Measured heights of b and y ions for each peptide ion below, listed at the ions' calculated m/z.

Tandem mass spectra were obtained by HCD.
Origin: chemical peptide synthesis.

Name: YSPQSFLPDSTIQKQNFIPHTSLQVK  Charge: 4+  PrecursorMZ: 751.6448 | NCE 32
1539.8641 <2> [y(13)] 1411.7692 <3> [y(12)] 1283.7107 <4> [y(11)] 1264.6790 <3> [y(22)++] 1215.6080 <2> [b(21)++] 1169.6677 <2> [y(10)] 1147.6288 <2> [y(20)++] 1091.0868 <30> [y(19)++]
1042.5604 <5> [y(18)++] 1022.5993 <5> [y(9)] 985.0469 <5> [y(17)++] 947.5029 <2> [y(25)+++] 941.5309 <2> [y(16)++] 918.4922 <4> [y(24)+++] 909.5153 <100> [y(8)] 891.0071 <3> [y(15)++]
886.1413 <1> [y(23)+++] 843.4551 <7> [y(22)+++] 834.4650 <8> [y(14)++] 823.3985 <2> [b(7)] 812.4625 <12> [y(7)] 770.4357 <12> [y(13)++] 765.4216 <9> [y(20)+++] 727.7269 <34> [y(19)+++]
706.3882 <6> [y(12)++] 695.3760 <2> [y(18)+++] 675.4036 <22> [y(6)] 657.0337 <7> [y(17)+++] 594.3405 <2> [y(15)+++] 574.3559 <8> [y(5)] 513.9596 <2> [y(13)+++] 511.8033 <3> [y(9)++]
487.3239 <4> [y(4)] 455.2613 <56> [y(8)++] 406.7349 <10> [y(7)++] 374.2398 <4> [y(3)] 251.1026 <15> [b(2)] 246.1812 <7> [y(2)] 244.1656 <2> [y(4)++] 147.1128 <12> [y(1)]

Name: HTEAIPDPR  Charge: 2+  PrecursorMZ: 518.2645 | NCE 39
898.4629 <2> [y(8)] 797.4152 <2> [y(7)] 552.2776 <5> [b(5)] 439.1936 <12> [b(4)] 368.1565 <4> [b(3)] 272.1717 <100> [y(2)] 239.1139 <14> [b(2)] 175.1190 <21> [y(1)]

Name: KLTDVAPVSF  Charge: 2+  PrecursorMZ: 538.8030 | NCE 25
911.5197 <42> [b(9)] 824.4876 <100> [b(8)] 725.4192 <5> [b(7)] 628.3665 <58> [b(6)] 557.3293 <16> [b(5)] 520.2766 <12> [y(5)] 458.2609 <3> [b(4)] 456.2635 <9> [b(9)++]
449.2395 <24> [y(4)] 412.7475 <3> [b(8)++] 363.2133 <20> [b(7)++] 352.1867 <1> [y(3)] 343.2340 <2> [b(3)] 314.6869 <1> [b(6)++] 253.1183 <96> [y(2)] 166.0863 <60> [y(1)]

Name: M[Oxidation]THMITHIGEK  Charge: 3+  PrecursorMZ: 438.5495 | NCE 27
928.4921 <17> [y(8)] 868.3804 <11> [b(7)] 797.4516 <20> [y(7)] 731.3215 <22> [b(6)] 684.3675 <32> [y(6)] 630.2738 <18> [b(5)] 584.2679 <36> [b(10)++] 583.8030 <26> [y(10)++]
583.3198 <30> [y(5)] 533.2791 <100> [y(9)++] 519.7466 <15> [b(9)++] 517.1898 <14> [b(4)] 491.2359 <6> [b(8)++] 464.7497 <24> [y(8)++] 446.2609 <82> [y(4)] 434.6938 <40> [b(7)++]
399.2294 <9> [y(7)++] 386.1493 <11> [b(3)] 366.1644 <6> [b(6)++] 342.6874 <15> [y(6)++] 333.1768 <59> [y(3)] 315.6405 <2> [b(5)++] 292.1635 <30> [y(5)++] 276.1554 <5> [y(2)]
259.0985 <5> [b(4)++] 249.0903 <17> [b(2)] 223.6341 <1> [y(4)++] 147.1128 <41> [y(1)]